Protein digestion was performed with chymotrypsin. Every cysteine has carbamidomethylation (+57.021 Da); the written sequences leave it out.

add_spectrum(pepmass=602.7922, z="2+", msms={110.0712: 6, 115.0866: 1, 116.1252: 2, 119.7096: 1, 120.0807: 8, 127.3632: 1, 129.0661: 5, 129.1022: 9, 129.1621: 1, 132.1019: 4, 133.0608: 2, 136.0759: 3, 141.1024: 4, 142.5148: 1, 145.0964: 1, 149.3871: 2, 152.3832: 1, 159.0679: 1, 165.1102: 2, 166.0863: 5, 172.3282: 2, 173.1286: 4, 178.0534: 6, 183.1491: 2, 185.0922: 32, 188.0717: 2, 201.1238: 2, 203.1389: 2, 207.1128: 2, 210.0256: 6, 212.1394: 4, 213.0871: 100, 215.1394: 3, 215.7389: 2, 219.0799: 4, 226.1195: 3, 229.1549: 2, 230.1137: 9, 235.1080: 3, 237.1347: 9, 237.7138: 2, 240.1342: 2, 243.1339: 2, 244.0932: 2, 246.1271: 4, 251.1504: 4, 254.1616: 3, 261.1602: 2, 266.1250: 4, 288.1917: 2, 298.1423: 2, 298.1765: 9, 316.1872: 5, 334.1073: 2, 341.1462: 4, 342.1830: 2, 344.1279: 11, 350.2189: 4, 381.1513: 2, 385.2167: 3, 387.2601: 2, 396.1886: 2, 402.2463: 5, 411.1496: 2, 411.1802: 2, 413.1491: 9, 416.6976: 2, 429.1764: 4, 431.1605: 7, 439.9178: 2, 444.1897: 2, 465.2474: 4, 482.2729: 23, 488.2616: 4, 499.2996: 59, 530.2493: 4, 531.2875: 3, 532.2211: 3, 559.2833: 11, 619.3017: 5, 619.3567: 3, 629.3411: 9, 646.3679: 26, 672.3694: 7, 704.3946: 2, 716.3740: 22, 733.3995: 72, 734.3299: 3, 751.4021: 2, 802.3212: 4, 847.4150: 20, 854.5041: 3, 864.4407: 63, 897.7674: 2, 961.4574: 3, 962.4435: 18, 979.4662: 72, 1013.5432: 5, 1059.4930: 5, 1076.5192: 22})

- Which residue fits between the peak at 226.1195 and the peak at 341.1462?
  The match is aspartate (D): gap 115.0267, residue mass 115.0269.

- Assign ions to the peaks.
  133.0608 (y(1)); 402.2463 (y(3)); 499.2996 (y(4)); 646.3679 (y(5)); 733.3995 (y(6)); 864.4407 (y(7)); 979.4662 (y(8)); 1076.5192 (y(9)); 129.0661 (b(2)); 226.1195 (b(3)); 341.1462 (b(4)); 385.2167 (y(3)-NH3); 482.2729 (y(4)-NH3); 629.3411 (y(5)-NH3); 716.3740 (y(6)-NH3); 847.4150 (y(7)-NH3); 961.4574 (y(8)-H2O); 962.4435 (y(8)-NH3); 1059.4930 (y(9)-NH3); 530.2493 (y(9)-NH3++); 185.0922 (internal-PD-CO); 207.1128 (internal-SF-CO); 213.0871 (internal-PD); 219.0799 (internal-MS); 235.1080 (internal-SF); 254.1616 (internal-PR); 334.1073 (internal-DMS); 344.1279 (internal-PDM); 431.1605 (internal-PDMS); 488.2616 (internal-SFPR); 120.0807 (imm F)

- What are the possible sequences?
    GAPDMSFPRLN [0.99]